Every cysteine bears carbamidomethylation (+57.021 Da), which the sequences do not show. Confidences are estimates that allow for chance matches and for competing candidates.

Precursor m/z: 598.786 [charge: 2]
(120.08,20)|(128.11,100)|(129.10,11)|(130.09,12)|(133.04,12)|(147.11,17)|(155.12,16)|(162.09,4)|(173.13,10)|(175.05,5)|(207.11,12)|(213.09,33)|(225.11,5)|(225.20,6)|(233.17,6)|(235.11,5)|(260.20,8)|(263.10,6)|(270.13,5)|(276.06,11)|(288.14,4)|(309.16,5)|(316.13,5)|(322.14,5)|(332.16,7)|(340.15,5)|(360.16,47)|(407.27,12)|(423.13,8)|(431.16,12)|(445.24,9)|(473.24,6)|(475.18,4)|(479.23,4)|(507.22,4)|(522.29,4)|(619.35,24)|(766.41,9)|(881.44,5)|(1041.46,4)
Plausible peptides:
#1 (+42.01)-LCDFPDFIK | 0.90
Chemical formula: C56H81N11O16S | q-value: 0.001 | Protein match: Aspartate ammonia-lyase, putative (TDE_1993, Q73L72) | Protein positions: 37-45 | Taxon: Treponema denticola | Residues the ladder does not order: none
Ion assignments: 120.08 [immonium F] | 128.11 [a1] | 129.10 [y1-18] | 130.09 [y1-17] | 133.04 [immonium C(cam)] | 147.11 [y1] | 213.09 [PD internal] | 235.11 [DF-28 internal] | 260.20 [y2] | 263.10 [DF internal] | 276.06 [CD internal] | 288.14 [a2] | 316.13 [b2] | 360.16 [DFP internal] | 407.27 [y3] | 423.13 [CDF internal] | 431.16 [b3] | 473.24 [PDFI internal] | 475.18 [DFPD internal] | 507.22 [FPDF internal] | 522.29 [y4] | 619.35 [y5] | 766.41 [y6] | 881.44 [y7] | 1041.46 [y8]

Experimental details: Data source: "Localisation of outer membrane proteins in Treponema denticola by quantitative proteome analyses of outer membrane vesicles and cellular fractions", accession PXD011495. Organism: Treponema denticola ATCC 35405. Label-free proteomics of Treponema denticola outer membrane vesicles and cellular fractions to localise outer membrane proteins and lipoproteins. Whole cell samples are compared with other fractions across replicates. SDS-PAGE for 6 min, in-gel trypsin digestion, Orbitrap (Q Exactive) LC-MS/MS, label-free quantification with MaxQuant. Recorded for this sample: strain: ATCC 35405. Enzyme used for proteolysis: trypsin. Acquisition details: instrument Q Exactive, fragmentation HCD.